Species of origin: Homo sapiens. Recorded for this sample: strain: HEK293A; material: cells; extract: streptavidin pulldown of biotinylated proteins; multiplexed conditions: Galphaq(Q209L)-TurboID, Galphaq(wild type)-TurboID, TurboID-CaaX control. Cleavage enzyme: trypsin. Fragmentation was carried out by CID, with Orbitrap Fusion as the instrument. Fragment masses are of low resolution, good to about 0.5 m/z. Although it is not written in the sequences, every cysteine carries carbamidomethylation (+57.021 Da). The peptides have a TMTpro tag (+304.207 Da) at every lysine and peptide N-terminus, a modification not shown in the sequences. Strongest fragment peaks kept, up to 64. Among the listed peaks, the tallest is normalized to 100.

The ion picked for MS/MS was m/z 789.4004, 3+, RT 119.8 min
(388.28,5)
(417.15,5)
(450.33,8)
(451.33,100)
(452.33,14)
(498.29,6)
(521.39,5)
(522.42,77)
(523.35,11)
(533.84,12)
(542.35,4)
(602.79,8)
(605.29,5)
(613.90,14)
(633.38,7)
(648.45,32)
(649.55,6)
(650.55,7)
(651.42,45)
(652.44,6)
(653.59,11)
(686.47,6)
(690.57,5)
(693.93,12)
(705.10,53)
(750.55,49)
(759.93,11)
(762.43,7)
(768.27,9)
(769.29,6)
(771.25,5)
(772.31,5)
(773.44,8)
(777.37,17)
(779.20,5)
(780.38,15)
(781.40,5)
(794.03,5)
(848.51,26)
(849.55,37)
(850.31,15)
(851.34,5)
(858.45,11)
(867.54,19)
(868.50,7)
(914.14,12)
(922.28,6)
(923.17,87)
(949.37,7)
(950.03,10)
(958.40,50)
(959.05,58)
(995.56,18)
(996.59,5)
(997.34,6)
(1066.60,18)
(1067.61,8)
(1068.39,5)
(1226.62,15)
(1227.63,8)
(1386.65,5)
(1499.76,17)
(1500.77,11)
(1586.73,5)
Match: TLESIM(ox)ACCLSEEAK
Probability correct: 0.99
Close rivals: -
Mods: oxidation on M6
Elemental formula: C86[13C]14H170N20[15N]4O34S3
Calculated monoisotopic mass: 2365.1825 Da
Share of listed intensity explained: 74%
Bonds covered: 11 of 14
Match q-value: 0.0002
Protein match: Guanine nucleotide-binding protein G(q) subunit alpha (GNAQ, P50148)
Residues: 2-16
Species: Homo sapiens
Measured neutral mass: 2365.179 Da
Order not fixed by the main ion series: T1-E3, S4-I5
Assignments:
451.33	y1
452.33	y1 13C
522.42	y2
523.35	y2 13C
533.84	b7^2
613.90	b8^2
633.38	y3-18
648.45	b3
649.55	b3 13C
651.42	y3
652.44	y3 13C
686.47	y9^2
693.93	b9^2
750.55	b10^2
759.93	y10^2
762.43	y4-18
780.38	y4
781.40	y4 13C
794.03	b11^2
848.51	b5
849.55	b12-18^2
858.45	b12^2
867.54	y5
868.50	y5 13C
914.14	b13-18^2
923.17	b13^2
949.37	b14-18^2
958.40	b14^2
995.56	b6
996.59	b6 13C
1066.60	b7
1067.61	b7 13C
1226.62	b8
1227.63	b8 13C
1386.65	b9
1499.76	b10
1500.77	b10 13C
1586.73	b11